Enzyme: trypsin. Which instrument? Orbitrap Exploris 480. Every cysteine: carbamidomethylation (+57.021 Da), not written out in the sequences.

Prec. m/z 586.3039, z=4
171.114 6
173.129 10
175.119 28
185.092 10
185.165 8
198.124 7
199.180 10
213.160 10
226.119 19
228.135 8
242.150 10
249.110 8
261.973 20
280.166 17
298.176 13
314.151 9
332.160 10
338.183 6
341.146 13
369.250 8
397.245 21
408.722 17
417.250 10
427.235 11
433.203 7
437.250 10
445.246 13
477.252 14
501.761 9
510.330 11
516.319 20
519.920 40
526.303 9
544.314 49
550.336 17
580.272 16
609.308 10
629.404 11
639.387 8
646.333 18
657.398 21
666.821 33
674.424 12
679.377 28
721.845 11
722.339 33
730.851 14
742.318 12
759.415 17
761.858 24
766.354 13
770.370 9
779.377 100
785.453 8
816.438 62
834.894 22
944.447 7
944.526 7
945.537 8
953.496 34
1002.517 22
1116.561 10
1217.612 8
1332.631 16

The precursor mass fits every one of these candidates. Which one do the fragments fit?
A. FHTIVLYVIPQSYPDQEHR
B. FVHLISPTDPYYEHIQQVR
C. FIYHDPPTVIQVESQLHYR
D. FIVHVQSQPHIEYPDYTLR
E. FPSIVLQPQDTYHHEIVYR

Option E: FPSIVLQPQDTYHHEIVYR.

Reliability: 0.99
Ion assignments:
- 175.119: y1
- 185.092: PS internal
- 185.165: IV-CO internal
- 198.124: QP-CO internal
- 213.160: IV internal
- 226.119: QP internal
- 242.150: LQ internal
- 280.166: PSI-H2O internal
- 298.176: PSI internal
- 314.151: b3-H2O
- 332.160: b3
- 338.183: y2
- 341.146: PQD internal
- 397.245: PSIV internal
- 408.722: y6++
- 417.250: a4
- 427.235: b4-H2O
- 437.250: y3
- 445.246: b4
- 477.252: y7++
- 510.330: PSIVL internal
- 516.319: a5
- 519.920: y12+++
- 526.303: b5-H2O
- 544.314: b5
- 550.336: y4
- 609.308: y9++
- 629.404: a6
- 639.387: b6-H2O
- 657.398: b6
- 666.821: y10++
- 679.377: y5
- 721.845: y11-H2O++
- 722.339: y11-NH3++
- 730.851: y11++
- 742.318: PQDTYH internal
- 770.370: y12-H2O++
- 779.377: y12++
- 785.453: b7
- 816.438: y6
- 834.894: y13-NH3++
- 953.496: y7
- 1116.561: y8
- 1217.612: y9
- 1332.631: y10